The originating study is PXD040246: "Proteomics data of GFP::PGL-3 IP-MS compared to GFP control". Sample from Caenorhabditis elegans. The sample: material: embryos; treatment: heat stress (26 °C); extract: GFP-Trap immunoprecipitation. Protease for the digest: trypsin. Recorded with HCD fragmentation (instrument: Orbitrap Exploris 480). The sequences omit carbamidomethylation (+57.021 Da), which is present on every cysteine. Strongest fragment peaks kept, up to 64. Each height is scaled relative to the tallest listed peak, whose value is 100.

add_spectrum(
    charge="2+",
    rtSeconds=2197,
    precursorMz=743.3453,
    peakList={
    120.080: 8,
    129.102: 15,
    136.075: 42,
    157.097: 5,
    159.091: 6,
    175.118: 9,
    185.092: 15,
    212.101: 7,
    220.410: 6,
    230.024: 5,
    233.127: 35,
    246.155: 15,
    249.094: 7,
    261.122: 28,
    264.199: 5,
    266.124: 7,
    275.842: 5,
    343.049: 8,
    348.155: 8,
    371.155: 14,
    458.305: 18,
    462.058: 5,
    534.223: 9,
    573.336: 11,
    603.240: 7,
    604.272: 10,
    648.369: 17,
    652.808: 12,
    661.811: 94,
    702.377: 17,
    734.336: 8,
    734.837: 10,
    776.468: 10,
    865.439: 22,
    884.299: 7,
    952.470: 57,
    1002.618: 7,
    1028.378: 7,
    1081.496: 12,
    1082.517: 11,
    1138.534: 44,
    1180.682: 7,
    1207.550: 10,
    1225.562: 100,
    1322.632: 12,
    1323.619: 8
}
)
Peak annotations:
136.08 Imm-Y
157.10 PS-CO internal
175.12 y1
185.09 PS internal
233.13 a2
246.16 y2
261.12 b2
348.16 b3
371.16 PSGE internal
458.31 y4
534.22 b5
573.34 y5
603.24 b6-H2O
604.27 y11-H2O^2+
652.81 y12-H2O^2+
661.81 y12^2+
702.38 y6
734.34 p-H2O^2+
734.84 p-NH3^2+
865.44 y7
952.47 y8
1028.38 b9
1081.50 y9
1138.53 y10
1207.55 y11-H2O
1225.56 y11
1322.63 y12
Rank 1: YPSGESYEDLVAR
Confidence: high
Elemental formula: C65H96N16O24
Theoretical neutral mass: 1484.6783 Da
Precursor error: -1.5 ppm
Protein match: 6-phosphofructo-2-kinase domain-containing protein (pfkb-1.1, Q9N590)
Position in protein: 360-372
Precursor neutral mass: 1484.676 Da
Order not fixed by the main ion series: L10-V11